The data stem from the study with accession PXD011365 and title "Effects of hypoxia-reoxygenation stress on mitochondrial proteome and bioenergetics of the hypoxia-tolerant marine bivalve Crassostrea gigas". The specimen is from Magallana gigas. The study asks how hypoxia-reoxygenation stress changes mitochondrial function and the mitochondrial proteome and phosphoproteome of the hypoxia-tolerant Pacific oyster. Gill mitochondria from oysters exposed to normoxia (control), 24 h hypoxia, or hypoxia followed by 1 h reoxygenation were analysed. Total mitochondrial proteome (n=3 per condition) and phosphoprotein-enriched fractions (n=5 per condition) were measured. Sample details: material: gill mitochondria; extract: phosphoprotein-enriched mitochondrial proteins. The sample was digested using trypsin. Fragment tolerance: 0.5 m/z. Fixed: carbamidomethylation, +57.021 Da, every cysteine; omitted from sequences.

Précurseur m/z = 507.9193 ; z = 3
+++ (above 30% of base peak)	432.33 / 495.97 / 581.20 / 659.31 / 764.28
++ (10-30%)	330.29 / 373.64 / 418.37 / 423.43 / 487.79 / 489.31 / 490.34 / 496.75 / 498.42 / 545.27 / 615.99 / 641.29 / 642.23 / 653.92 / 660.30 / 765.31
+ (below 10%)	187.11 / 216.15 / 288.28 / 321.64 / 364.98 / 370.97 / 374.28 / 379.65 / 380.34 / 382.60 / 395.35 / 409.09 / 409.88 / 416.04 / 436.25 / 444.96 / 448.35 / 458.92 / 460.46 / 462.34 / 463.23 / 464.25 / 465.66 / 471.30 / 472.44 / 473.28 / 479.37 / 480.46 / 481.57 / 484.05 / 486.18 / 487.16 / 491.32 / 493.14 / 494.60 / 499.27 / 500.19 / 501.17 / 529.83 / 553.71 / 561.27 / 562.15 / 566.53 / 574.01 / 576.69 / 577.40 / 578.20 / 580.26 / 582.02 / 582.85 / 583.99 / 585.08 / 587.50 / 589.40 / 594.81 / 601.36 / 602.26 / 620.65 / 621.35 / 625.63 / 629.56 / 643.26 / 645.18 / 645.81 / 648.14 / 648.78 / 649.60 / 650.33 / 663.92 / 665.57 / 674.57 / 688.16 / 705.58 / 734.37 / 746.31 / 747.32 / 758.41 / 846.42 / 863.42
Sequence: NTFTNWVNEQLR [very strong, 99%]
Mods: none; Calculated monoisotopic mass: 1520.7372 Da; Matched intensity: 48%; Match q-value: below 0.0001; Precursor neutral mass: 1520.736 Da; Order not fixed by the main ion series: N1-T2, F3-T4, L11-R12
Fragment ions:
288.28 → y(2)
416.04 → y(3)
545.27 → y(4)
659.31 → y(5)
330.29 → y(5)++
758.41 → y(6)
379.65 → y(6)++
653.92 → y(10)++
216.15 → b(2)
464.25 → b(4)
578.20 → b(5)
764.28 → b(6)
382.60 → b(6)++
863.42 → b(7)
432.33 → b(7)++
489.31 → b(8)++
641.29 → y(5)-H2O
373.64 → b(6)-H2O++
423.43 → b(7)-H2O++
480.46 → b(8)-H2O++
660.30 → y(5) 13C
765.31 → b(6) 13C